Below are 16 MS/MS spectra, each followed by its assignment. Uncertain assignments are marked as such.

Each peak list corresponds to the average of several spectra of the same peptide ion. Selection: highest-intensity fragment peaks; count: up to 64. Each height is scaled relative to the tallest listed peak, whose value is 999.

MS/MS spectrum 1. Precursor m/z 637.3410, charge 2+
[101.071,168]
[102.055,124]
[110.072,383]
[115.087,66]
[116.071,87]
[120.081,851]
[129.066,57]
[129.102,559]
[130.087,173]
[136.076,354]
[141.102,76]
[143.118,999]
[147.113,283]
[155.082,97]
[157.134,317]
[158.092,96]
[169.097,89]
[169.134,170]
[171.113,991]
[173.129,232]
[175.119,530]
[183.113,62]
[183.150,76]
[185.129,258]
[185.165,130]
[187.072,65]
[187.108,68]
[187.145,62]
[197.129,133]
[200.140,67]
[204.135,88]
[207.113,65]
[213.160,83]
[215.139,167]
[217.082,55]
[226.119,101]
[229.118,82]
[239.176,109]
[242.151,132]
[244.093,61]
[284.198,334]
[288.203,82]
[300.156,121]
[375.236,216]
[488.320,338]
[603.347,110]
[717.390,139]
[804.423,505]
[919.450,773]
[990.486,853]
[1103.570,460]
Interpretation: AVLADSNDISLR
Match confidence: 0.99
Other contenders: none found
Fragment assignments: 175.119 [y1], 288.203 [y2], 375.236 [y3], 488.320 [y4], 603.347 [y5], 717.390 [y6], 804.423 [y7], 919.450 [y8], 990.486 [y9], 1103.570 [y10], 171.113 [b2], 284.198 [b3], 158.092 [y1-NH3], 143.118 [a2], 157.134 [int(LA-CO)], 185.129 [int(LA)], 185.165 [int(VL-CO)], 187.072 [int(AD)], 213.160 [int(VL)], 229.118 [int(DI)], 300.156 [int(LAD)]

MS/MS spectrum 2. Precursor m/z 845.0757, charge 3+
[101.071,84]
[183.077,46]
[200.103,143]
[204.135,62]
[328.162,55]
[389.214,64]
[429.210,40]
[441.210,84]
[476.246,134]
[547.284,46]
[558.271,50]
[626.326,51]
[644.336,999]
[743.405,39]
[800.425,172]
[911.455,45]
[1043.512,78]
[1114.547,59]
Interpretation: AQQTTQTTTTAAGSAADQGVPASGQGK
Match confidence: 0.90
Other contenders: none found
Fragment assignments: 204.135 [y2], 389.214 [y4], 476.246 [y5], 547.284 [y6], 644.336 [y7], 743.405 [y8], 800.425 [y9], 1043.512 [y11], 1114.547 [y12], 200.103 [b2], 328.162 [b3], 429.210 [b4], 626.326 [y7-H2O], 911.455 [y10-NH3], 183.077 [b2-NH3], 441.210 [int(PASGQ)], 101.071 [imm Q]

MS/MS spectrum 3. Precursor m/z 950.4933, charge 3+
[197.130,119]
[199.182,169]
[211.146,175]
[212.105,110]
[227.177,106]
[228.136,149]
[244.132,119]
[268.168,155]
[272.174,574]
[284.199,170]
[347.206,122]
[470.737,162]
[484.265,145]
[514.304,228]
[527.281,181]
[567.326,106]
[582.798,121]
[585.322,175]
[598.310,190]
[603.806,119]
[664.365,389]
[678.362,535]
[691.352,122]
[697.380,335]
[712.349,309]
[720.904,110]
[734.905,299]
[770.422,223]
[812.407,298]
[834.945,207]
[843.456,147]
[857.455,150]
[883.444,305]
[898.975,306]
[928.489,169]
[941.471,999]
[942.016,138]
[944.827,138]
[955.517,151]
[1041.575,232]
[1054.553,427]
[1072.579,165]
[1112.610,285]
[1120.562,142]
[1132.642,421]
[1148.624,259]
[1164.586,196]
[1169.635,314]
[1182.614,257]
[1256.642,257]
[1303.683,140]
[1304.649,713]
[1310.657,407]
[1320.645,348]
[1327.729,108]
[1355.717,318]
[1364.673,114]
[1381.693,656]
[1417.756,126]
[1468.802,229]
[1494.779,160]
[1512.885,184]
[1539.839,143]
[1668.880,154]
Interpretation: DKTDRIQALAGWIAEQIGADVNHATR
Match confidence: 0.99
Other contenders: none found
Fragment assignments: 347.206 [y3], 484.265 [y4], 598.310 [y5], 697.380 [y6], 812.407 [y7], 883.444 [y8], 470.737 [y9 2+], 527.281 [y10 2+], 1310.657 [y12], 1381.693 [y13], 691.352 [y13 2+], 1494.779 [y14], 1303.683 [y24 2+], 244.132 [b2], 857.455 [b7], 928.489 [b8], 1041.575 [b9], 1112.610 [b10], 1169.635 [b11], 585.322 [b11 2+], 1355.717 [b12], 678.362 [b12 2+], 1468.802 [b13], 734.905 [b13 2+], 1539.839 [b14], 770.422 [b14 2+], 1668.880 [b15], 834.945 [b15 2+], 898.975 [b16 2+], 955.517 [b17 2+], 1164.586 [y11-NH3], 582.798 [y11-NH3 2+], 1364.673 [y13-NH3], 1327.729 [a12], 944.827 [p-NH3 3+]

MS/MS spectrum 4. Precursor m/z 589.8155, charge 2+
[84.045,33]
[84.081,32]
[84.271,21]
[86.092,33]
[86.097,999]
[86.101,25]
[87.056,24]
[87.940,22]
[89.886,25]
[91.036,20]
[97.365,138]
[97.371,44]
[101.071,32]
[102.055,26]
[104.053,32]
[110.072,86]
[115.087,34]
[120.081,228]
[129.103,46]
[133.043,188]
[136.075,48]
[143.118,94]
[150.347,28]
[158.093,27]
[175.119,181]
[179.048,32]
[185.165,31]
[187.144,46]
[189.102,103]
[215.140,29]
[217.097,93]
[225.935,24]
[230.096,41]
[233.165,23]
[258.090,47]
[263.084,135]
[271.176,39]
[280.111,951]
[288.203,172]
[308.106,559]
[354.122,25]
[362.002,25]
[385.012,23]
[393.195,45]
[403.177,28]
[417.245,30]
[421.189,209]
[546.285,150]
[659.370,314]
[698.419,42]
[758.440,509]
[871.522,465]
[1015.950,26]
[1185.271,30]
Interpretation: C[+57.0215]FIVLEELR
Match confidence: 0.99
Other contenders: none found
Fragment assignments: 175.119 [y1], 288.203 [y2], 417.245 [y3], 546.285 [y4], 659.370 [y5], 758.440 [y6], 871.522 [y7], 308.106 [b2], 421.189 [b3], 158.093 [y1-NH3], 271.176 [y2-NH3], 403.177 [b3-H2O], 133.043 [a1], 280.111 [a2], 393.195 [a3], 84.045 [imm E-H2O], 86.097 [imm L/I], 102.055 [imm E], 120.081 [imm F]

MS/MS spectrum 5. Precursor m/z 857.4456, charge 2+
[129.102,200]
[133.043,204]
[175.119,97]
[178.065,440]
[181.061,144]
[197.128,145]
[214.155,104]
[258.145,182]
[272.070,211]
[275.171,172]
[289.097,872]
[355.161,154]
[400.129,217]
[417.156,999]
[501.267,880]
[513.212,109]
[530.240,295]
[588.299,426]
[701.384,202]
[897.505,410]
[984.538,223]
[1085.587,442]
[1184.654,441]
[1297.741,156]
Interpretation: C[+57.0215]QQIVTSPVLSPEQK
Match confidence: 0.99
Other contenders: none found
Fragment assignments: 275.171 [y2], 501.267 [y4], 588.299 [y5], 701.384 [y6], 897.505 [y8], 984.538 [y9], 1085.587 [y10], 1184.654 [y11], 1297.741 [y12], 289.097 [b2], 417.156 [b3], 530.240 [b4], 129.102 [y1-H2O], 258.145 [y2-NH3], 272.070 [b2-NH3], 400.129 [b3-NH3], 513.212 [b4-NH3], 133.043 [a1], 197.128 [int(PV)], 355.161 [int(PEQ)]

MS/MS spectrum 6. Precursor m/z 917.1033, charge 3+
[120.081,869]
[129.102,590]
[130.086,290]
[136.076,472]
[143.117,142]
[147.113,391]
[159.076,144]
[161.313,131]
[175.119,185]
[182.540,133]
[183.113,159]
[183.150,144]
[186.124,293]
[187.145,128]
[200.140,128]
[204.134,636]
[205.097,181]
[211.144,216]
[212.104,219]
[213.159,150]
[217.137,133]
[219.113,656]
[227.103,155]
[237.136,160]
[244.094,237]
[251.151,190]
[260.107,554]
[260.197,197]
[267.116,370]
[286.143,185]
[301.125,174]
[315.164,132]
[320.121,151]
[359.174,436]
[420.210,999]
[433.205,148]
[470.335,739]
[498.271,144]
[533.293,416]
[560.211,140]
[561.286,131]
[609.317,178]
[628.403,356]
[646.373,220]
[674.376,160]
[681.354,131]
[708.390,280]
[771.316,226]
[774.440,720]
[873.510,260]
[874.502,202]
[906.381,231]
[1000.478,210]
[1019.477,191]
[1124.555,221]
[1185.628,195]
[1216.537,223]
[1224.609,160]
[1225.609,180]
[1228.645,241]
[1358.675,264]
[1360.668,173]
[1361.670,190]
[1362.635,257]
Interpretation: ATGMNVNAM[+15.9949]LSGPMGGDQQVGALISEGK
Match confidence: 0.60
Other contenders: ATGM[+15.9949]NVNAMLSGPMGGDQQVGALISEGK, 0.30
Fragment assignments, assuming the first: 147.113 [y1], 204.134 [y2], 420.210 [y4], 533.293 [y5], 646.373 [y6], 774.440 [y8], 873.510 [y9], 1358.675 [y14], 906.381 [b9], 1019.477 [b10], 129.102 [y1-H2O], 130.086 [y1-NH3], 186.124 [y2-H2O], 315.164 [y3-H2O], 212.104 [b3-H2O], 874.502 [y9 iso1]

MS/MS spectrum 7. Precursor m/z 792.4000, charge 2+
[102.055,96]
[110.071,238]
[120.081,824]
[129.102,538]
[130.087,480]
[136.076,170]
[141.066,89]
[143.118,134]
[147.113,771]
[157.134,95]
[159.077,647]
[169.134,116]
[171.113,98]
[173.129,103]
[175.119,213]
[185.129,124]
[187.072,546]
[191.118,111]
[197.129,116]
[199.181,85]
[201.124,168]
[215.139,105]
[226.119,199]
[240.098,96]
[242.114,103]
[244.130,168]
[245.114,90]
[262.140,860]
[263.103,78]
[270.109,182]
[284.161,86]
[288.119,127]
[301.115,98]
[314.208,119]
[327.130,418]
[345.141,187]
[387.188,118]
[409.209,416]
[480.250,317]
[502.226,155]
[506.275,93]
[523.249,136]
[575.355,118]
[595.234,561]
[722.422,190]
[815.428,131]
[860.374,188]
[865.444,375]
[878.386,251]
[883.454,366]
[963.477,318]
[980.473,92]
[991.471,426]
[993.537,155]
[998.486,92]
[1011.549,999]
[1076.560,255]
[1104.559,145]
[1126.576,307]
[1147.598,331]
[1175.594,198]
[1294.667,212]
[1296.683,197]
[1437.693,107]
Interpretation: DATGIDPVSLIAFDK with a sodium ion in place of a proton (+21.982 Da) (unlocalised)
Match confidence: 0.99
Other contenders: none found
Fragment assignments: 147.113 [y1], 262.140 [y2], 409.209 [y3], 480.250 [y4], 1126.576 [y10], 1296.683 [y12], 187.072 [b2], 288.119 [b3], 345.141 [b4], 595.234 [b6], 878.386 [b9], 991.471 [b10], 1104.559 [b11], 1175.594 [b12], 1437.693 [b14], 129.102 [y1-H2O], 130.087 [y1-NH3], 244.130 [y2-H2O], 245.114 [y2-NH3], 270.109 [b3-H2O], 327.130 [b4-H2O], 860.374 [b9-H2O], 159.077 [a2], 963.477 [a10], 1076.560 [a11], 1147.598 [a12], 143.118 [int(GI-CO)], 157.134 [int(IA-CO)], 169.134 [int(PV-CO)], 171.113 [int(GI)], 173.129 [int(SL-CO)], 185.129 [int(IA)], 197.129 [int(PV)], 201.124 [int(SL)], 263.103 [int(FD)], 284.161 [int(PVS)], 314.208 [int(SLI)], 120.081 [imm F]

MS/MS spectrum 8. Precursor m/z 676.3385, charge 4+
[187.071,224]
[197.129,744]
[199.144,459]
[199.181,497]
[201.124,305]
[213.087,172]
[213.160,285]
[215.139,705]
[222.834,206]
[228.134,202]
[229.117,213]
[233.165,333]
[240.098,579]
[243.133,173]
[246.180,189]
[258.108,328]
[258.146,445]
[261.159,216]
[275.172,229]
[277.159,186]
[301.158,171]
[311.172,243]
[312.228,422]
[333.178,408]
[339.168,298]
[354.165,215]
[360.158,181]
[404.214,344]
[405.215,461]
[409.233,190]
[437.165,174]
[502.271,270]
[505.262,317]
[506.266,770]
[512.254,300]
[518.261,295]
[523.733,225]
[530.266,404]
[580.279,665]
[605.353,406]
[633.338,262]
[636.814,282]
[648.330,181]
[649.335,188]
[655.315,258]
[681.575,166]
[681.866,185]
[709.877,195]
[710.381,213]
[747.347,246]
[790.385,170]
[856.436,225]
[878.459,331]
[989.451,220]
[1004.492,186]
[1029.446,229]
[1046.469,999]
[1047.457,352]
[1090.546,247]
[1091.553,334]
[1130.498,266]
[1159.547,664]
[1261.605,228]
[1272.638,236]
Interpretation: AVEQVAYHTGNFLLIGNGYHNEQK
Match confidence: 0.90
Other contenders: none found
Fragment assignments: 275.172 [y2], 404.214 [y3], 518.261 [y4], 655.315 [y5], 989.451 [y8], 1046.469 [y9], 523.733 [y9 2+], 1159.547 [y10], 580.279 [y10 2+], 1272.638 [y11], 636.814 [y11 2+], 258.146 [y2-NH3], 1029.446 [y9-NH3], 1047.457 [y9 iso1]

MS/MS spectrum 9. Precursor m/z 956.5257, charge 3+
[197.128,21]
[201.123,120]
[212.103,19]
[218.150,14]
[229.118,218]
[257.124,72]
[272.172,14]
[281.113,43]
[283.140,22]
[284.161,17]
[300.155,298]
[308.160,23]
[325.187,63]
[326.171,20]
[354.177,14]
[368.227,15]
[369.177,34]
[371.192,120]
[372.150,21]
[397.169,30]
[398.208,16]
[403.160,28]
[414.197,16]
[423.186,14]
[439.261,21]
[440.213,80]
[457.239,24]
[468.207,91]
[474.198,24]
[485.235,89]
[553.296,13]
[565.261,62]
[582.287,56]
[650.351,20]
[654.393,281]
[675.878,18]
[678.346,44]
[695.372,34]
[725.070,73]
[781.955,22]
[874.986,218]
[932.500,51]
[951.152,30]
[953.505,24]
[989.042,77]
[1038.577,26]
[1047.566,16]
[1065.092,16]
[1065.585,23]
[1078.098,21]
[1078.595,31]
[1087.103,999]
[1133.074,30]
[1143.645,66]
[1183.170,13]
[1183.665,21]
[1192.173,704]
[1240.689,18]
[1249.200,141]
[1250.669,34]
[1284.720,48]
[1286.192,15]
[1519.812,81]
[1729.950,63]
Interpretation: DLAANPIPVLDGELVGALRPSDAPLTPR
Match confidence: 0.99
Other contenders: none found
Fragment assignments: 272.172 [y2], 654.393 [y6], 953.505 [y9], 675.878 [y13 2+], 781.955 [y15 2+], 874.986 [y17 2+], 932.500 [y18 2+], 989.042 [y19 2+], 1038.577 [y20 2+], 1087.103 [y21 2+], 1143.645 [y22 2+], 1192.173 [y23 2+], 1249.200 [y24 2+], 1284.720 [y25 2+], 229.118 [b2], 300.155 [b3], 371.192 [b4], 485.235 [b5], 582.287 [b6], 695.372 [b7], 1078.098 [y21-H2O 2+], 1078.595 [y21-NH3 2+], 1183.665 [y23-NH3 2+], 1240.689 [y24-NH3 2+], 468.207 [b5-NH3], 565.261 [b6-NH3], 678.346 [b7-NH3], 201.123 [a2], 457.239 [a5], 197.128 [int(PV)], 212.103 [int(NP)], 257.124 [int(AAN)], 283.140 [int(ANP)], 325.187 [int(NPI)], 354.177 [int(AANP)]

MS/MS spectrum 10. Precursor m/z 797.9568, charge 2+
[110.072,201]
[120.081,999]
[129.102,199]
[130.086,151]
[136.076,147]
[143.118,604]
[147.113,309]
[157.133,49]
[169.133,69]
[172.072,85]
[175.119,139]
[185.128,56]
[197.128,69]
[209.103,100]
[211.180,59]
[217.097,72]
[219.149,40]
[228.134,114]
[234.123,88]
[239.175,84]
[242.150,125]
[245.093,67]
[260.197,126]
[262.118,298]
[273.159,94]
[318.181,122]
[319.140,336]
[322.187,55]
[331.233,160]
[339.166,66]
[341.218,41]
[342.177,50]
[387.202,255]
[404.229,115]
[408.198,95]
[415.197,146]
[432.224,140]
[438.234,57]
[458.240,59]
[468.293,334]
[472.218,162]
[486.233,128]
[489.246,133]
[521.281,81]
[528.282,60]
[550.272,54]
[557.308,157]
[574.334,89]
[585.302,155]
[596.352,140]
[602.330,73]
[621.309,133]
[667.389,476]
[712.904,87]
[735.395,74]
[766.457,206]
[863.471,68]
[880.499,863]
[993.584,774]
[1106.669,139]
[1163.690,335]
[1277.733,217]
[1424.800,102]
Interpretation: AVFNGLINVAQHAIK
Match confidence: 0.99
Other contenders: none found
Fragment assignments: 147.113 [y1], 260.197 [y2], 331.233 [y3], 468.293 [y4], 596.352 [y5], 667.389 [y6], 766.457 [y7], 880.499 [y8], 993.584 [y9], 1106.669 [y10], 1163.690 [y11], 1277.733 [y12], 1424.800 [y13], 712.904 [y13 2+], 318.181 [b3], 432.224 [b4], 489.246 [b5], 602.330 [b6], 129.102 [y1-H2O], 130.086 [y1-NH3], 863.471 [y8-NH3], 415.197 [b4-NH3], 472.218 [b5-NH3], 585.302 [b6-NH3], 143.118 [a2], 404.229 [a4], 574.334 [a6], 157.133 [int(AI-CO)], 172.072 [int(NG)], 185.128 [int(AI)], 209.103 [int(HA)], 228.134 [int(IN)], 234.123 [int(FN-CO)], 262.118 [int(FN)], 319.140 [int(FNG)], 322.187 [int(HAI)], 341.218 [int(LIN)], 408.198 [int(AQHA)], 110.072 [imm H], 120.081 [imm F]

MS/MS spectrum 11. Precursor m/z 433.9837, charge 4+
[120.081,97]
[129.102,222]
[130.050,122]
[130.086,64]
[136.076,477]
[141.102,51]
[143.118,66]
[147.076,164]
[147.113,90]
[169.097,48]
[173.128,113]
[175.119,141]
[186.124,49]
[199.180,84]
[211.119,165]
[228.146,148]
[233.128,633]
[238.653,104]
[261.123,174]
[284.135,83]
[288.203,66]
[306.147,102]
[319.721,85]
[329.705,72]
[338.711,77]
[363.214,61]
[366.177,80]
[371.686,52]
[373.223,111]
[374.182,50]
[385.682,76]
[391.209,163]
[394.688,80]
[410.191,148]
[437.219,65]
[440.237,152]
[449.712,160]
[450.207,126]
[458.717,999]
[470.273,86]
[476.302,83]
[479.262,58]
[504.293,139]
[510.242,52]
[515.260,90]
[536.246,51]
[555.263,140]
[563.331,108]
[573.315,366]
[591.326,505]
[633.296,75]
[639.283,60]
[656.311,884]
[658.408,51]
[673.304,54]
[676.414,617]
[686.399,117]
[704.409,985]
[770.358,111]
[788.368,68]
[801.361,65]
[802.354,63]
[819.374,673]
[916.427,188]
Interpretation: ARYLSLLPYTDRHQ
Match confidence: 0.99
Other contenders: none found
Fragment assignments: 147.076 [y1], 284.135 [y2], 440.237 [y3], 555.263 [y4], 656.311 [y5], 819.374 [y6], 410.191 [y6 2+], 916.427 [y7], 458.717 [y7 2+], 306.147 [y7 3+], 515.260 [y8 2+], 228.146 [b2], 391.209 [b3], 504.293 [b4], 591.326 [b5], 704.409 [b6], 130.050 [y1-NH3], 639.283 [y5-NH3], 801.361 [y6-H2O], 802.354 [y6-NH3], 449.712 [y7-H2O 2+], 450.207 [y7-NH3 2+], 211.119 [b2-NH3], 374.182 [b3-NH3], 573.315 [b5-H2O], 686.399 [b6-H2O], 363.214 [a3], 476.302 [a4], 563.331 [a5], 676.414 [a6], 233.128 [int(PY-CO)], 261.123 [int(PY)], 510.242 [int(TDRH)], 536.246 [int(YTDR)], 633.296 [int(PYTDR)], 770.358 [int(PYTDRH)], 136.076 [imm Y]

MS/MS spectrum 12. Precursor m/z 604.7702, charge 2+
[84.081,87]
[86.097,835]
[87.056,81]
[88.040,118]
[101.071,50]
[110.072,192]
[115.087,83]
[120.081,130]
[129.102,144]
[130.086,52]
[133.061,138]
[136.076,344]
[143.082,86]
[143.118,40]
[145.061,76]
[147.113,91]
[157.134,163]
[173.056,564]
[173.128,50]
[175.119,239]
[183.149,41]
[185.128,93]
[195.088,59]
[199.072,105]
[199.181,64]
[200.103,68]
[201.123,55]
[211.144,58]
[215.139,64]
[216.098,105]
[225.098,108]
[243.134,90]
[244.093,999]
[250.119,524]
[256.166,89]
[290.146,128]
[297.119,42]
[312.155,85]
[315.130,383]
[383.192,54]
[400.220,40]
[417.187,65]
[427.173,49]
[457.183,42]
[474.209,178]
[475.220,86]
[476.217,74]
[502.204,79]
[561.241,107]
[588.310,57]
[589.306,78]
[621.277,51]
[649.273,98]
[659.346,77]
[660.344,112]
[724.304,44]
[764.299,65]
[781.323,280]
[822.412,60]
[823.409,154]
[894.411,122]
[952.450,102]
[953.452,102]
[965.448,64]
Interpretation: DGAALGYSHGFN
Match confidence: 0.99
Other contenders: none found
Fragment assignments: 133.061 [y1], 474.209 [y4], 561.241 [y5], 724.304 [y6], 781.323 [y7], 894.411 [y8], 965.448 [y9], 173.056 [b2], 244.093 [b3], 315.130 [b4], 457.183 [y4-NH3], 764.299 [y7-NH3], 297.119 [b4-H2O], 88.040 [a1], 145.061 [a2], 216.098 [a3], 115.087 [int(AA-CO)], 143.082 [int(AA)], 157.134 [int(AL-CO)], 185.128 [int(AL)], 195.088 [int(HG)], 200.103 [int(GAA)], 225.098 [int(SH)], 256.166 [int(AAL)], 86.097 [imm L/I], 87.056 [imm N], 110.072 [imm H], 120.081 [imm F], 136.076 [imm Y], 475.220 [y4 iso1]

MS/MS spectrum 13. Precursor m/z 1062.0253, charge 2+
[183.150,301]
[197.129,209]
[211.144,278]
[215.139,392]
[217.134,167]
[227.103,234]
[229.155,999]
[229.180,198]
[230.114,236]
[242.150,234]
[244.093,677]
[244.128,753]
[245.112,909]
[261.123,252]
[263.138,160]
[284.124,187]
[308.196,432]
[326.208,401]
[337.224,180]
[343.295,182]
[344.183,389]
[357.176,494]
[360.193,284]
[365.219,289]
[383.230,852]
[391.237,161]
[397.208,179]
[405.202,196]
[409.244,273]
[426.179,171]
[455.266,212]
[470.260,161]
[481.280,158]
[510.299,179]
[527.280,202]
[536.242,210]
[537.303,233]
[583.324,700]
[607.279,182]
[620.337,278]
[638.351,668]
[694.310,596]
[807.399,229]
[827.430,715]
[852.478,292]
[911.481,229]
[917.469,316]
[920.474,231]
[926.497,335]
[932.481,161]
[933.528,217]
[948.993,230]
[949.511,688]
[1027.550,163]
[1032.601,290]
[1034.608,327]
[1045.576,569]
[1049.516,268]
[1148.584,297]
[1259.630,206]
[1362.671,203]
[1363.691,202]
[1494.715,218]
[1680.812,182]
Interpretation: AVAAMSVMDVVELISAMEEK
Match confidence: 0.90
Other contenders: none found
Fragment assignments: 405.202 [y3], 536.242 [y4], 607.279 [y5], 694.310 [y6], 807.399 [y7], 920.474 [y8], 1049.516 [y9], 1148.584 [y10], 1362.671 [y12], 242.150 [b3], 1363.691 [y12 iso1]

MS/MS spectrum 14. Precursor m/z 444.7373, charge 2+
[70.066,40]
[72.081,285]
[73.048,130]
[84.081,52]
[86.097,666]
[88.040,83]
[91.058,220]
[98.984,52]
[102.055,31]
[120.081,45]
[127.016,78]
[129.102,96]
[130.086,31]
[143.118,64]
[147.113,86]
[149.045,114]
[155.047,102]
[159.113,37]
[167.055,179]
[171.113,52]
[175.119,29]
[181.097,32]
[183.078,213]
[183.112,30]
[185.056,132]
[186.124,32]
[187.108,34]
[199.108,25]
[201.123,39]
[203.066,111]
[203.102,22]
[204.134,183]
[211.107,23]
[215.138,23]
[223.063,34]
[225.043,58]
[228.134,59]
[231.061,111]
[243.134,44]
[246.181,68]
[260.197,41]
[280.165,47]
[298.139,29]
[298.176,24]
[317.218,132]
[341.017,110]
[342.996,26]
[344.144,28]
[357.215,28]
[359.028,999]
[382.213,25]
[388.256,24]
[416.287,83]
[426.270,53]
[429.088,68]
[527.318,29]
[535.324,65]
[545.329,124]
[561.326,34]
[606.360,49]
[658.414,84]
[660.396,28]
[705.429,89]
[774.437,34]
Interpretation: DDLEVIGK
Match confidence: 0.99
Other contenders: none found
Fragment assignments: 147.113 [y1], 204.134 [y2], 317.218 [y3], 416.287 [y4], 545.329 [y5], 658.414 [y6], 231.061 [b2], 344.144 [b3], 129.102 [y1-H2O], 130.086 [y1-NH3], 186.124 [y2-H2O], 187.108 [y2-NH3], 527.318 [y5-H2O], 88.040 [a1], 203.066 [a2], 72.081 [imm V], 84.081 [imm K-NH3], 86.097 [imm L/I], 102.055 [imm E]

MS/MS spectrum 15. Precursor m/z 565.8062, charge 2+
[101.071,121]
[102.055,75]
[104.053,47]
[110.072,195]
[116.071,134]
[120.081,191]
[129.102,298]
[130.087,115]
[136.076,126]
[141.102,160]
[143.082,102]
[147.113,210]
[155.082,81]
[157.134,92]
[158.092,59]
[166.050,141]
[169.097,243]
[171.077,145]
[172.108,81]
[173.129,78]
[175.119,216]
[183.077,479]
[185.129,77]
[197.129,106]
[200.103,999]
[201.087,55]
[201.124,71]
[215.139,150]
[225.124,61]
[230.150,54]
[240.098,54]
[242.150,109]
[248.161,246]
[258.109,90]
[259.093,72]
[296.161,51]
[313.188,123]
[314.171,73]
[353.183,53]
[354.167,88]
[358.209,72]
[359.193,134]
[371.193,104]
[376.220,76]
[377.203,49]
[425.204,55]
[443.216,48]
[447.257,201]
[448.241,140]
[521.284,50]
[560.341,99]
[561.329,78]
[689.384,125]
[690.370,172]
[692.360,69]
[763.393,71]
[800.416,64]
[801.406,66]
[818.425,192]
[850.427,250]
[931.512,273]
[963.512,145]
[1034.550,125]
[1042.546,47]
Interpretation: AQLQ[+0.9840]EIAQTK
Match confidence: 0.70
Other contenders: AQLQEIAQ[+0.9840]TK, 0.30
Fragment assignments, assuming the first: 147.113 [y1], 248.161 [y2], 376.220 [y3], 447.257 [y4], 560.341 [y5], 689.384 [y6], 818.425 [y7], 931.512 [y8], 200.103 [b2], 313.188 [b3], 129.102 [y1-H2O], 130.087 [y1-NH3], 230.150 [y2-H2O], 358.209 [y3-H2O], 359.193 [y3-NH3], 800.416 [y7-H2O], 801.406 [y7-NH3], 1042.546 [y9-NH3], 521.284 [y9-H2O 2+], 183.077 [b2-NH3], 296.161 [b3-NH3], 425.204 [b4-NH3], 172.108 [a2], 157.134 [int(IA-CO)], 185.129 [int(IA)], 242.150 [int(QL)], 259.093 [int(Q[+0.9840]E)], 314.171 [int(EIA)], 371.193 [int(QLQ[+0.9840])], 443.216 [int(Q[+0.9840]EIA)], 101.071 [imm Q], 102.055 [imm E]

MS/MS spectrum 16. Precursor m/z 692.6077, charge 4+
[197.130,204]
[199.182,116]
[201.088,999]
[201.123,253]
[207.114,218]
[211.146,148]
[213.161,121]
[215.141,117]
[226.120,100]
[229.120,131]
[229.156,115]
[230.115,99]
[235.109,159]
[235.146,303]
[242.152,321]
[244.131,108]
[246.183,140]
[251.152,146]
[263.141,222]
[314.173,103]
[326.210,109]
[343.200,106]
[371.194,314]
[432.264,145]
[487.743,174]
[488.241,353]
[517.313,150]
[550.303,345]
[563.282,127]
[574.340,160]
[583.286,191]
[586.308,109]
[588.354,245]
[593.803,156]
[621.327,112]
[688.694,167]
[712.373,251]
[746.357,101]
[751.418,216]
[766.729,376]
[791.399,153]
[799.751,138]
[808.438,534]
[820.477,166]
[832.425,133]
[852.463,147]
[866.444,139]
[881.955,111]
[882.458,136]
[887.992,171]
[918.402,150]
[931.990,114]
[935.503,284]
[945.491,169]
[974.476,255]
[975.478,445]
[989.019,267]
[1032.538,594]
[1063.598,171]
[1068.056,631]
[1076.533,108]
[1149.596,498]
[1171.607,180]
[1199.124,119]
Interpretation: AVAEVYASSDAHEKFVKDFVAAWVK
Match confidence: 0.99
Other contenders: none found
Fragment assignments: 246.183 [y2], 432.264 [y3], 574.340 [y5], 820.477 [y7], 935.503 [y8], 1063.598 [y9], 887.992 [y15 2+], 989.019 [y17 2+], 1032.538 [y18 2+], 688.694 [y18 3+], 1068.056 [y19 2+], 712.373 [y19 3+], 1149.596 [y20 2+], 766.729 [y20 3+], 1199.124 [y21 2+], 799.751 [y21 3+], 866.444 [y23 3+], 242.152 [b3], 371.194 [b4], 791.399 [b8], 974.476 [b18 2+], 229.156 [y2-NH3], 343.200 [a4], 201.088 [int(AE)], 201.123 [int(EV-CO)], 207.114 [int(YA-CO)], 229.120 [int(EV)], 235.109 [int(YA)], 235.146 [int(VY-CO)], 244.131 [int(KD)], 263.141 [int(VY)]

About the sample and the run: Source organism: Escherichia coli. Fragmentation | HCD.